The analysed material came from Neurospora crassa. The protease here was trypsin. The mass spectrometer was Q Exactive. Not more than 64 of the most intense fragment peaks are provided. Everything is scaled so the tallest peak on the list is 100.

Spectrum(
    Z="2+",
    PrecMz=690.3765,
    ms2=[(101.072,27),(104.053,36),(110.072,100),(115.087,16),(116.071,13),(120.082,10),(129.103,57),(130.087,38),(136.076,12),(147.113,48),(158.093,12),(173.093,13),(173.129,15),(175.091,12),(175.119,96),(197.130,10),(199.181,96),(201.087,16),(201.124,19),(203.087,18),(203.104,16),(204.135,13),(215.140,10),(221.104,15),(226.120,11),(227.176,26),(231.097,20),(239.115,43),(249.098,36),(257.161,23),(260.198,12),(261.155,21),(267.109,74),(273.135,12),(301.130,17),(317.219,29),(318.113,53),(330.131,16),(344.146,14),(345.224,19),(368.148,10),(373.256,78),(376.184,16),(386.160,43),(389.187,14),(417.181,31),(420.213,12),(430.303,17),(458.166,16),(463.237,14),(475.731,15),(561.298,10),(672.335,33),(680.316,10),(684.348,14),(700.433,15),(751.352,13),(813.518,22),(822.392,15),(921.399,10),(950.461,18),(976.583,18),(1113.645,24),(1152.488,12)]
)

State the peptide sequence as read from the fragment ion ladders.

With m/z 690.3765 and charge 2+, the precursor has a neutral mass of 1378.738 Da.

Take water plus a proton (19.018) as the start and read the y series from the C-terminus:
y1 147.113: +128.095 = K
y2 260.198: +113.085 = L/I
y3 317.219: +57.021 = G
y4 430.303: +113.084 = L/I
y? 700.433: +270.130 = tentatively N + R, order unknown
y? 813.518: +113.085 = L/I
y? 976.583: +163.065 = Y
y? 1113.645: +137.062 = H
Mass difference, last y ion to MH+: 266.10 = tentatively E + H, order unknown

b-ion series, N-terminus onward, starting at 1.007 (a proton):
b2 267.109: +266.102 = tentatively E + H, order unknown
b? 680.316: +413.207 = an unresolved gap
b? 751.352: +71.036 = A
b? 822.392: +71.040 = A

b 822.392 plus y 430.303 differs from the neutral mass plus two protons by 128.06 = Q

What the steps support is (266.102 Da)HYLAAQLGLK; they leave the rest open. L is written for L/I.

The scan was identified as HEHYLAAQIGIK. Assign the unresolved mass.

266.102: HE, 266.102 by calculation
The whole peptide comes to 1378.736 Da, against 1378.738 measured.

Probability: 0.99
Ion assignments: y1 = 147.113, y2 = 260.198, y3 = 317.219, y4 = 430.303, y7 = 700.433, y8 = 813.518, y9 = 976.583, y10 = 1113.645, b2 = 267.109, b5 = 680.316, b6 = 751.352, b6(2+) = 376.184, b7 = 822.392, b8(2+) = 475.731, y1-H2O = 129.103, y1-NH3 = 130.087, b2-H2O = 249.098, b3-H2O = 386.160, a2 = 239.115, Q immonium = 101.072, H immonium = 110.072, Y immonium = 136.076